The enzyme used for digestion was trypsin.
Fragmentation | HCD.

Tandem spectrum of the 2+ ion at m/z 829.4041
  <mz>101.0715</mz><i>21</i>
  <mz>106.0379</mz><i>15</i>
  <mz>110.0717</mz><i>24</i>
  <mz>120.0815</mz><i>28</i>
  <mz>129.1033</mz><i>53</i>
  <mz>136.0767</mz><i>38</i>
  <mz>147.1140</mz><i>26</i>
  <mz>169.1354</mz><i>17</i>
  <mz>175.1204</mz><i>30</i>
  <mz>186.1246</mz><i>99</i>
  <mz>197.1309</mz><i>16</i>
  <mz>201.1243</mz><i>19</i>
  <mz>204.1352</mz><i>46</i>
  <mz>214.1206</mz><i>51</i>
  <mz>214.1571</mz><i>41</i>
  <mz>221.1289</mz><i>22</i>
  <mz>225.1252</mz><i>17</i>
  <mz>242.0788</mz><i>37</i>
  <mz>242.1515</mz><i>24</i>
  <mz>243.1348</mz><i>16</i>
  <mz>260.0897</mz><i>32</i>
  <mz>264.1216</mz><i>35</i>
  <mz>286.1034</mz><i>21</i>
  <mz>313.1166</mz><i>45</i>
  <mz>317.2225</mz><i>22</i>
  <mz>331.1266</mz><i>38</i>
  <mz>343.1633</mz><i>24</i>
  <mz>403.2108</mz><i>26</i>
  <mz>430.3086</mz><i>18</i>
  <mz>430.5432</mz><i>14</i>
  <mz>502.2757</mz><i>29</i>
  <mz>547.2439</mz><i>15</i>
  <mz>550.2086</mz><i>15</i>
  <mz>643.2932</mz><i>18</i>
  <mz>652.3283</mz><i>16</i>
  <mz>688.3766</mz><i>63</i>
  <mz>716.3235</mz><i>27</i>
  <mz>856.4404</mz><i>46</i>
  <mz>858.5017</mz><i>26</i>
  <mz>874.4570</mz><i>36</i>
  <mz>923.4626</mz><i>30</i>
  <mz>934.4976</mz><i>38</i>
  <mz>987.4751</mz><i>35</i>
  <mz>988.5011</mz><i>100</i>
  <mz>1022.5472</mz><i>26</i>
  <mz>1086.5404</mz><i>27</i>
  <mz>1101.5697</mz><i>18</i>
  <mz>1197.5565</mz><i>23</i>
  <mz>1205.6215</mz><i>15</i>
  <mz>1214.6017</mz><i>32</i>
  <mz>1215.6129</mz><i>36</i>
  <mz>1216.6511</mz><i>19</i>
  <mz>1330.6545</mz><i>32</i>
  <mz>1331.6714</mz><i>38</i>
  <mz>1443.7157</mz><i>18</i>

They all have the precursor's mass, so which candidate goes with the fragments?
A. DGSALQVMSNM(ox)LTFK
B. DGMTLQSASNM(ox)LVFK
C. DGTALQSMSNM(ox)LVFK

DGSALQVMSNM(ox)LTFK, option A. A count of matched b and y ions gives 6 for A, 1 for B and 1 for C.

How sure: fairly confident
Fragment annotation:
mz,ion
101.0715,Q immonium
120.0815,F immonium
129.1033,y1-H2O
147.1140,y1
242.0788,b3-H2O
260.0897,b3
313.1166,b4-H2O
331.1266,b4
987.4751,y8
1022.5472,y9-CH4SO
1086.5404,y9
1214.6017,y10
1215.6129,y10 iso1
Probable second peptide in the scan: NVLDNLNWSVVNNR (2+, m/z 828.93): y1 175.1204, b2 214.1206, y3 403.2108, y4 502.2757, y6 688.3766, y7 874.4570, y8 988.5011, y11 1330.6545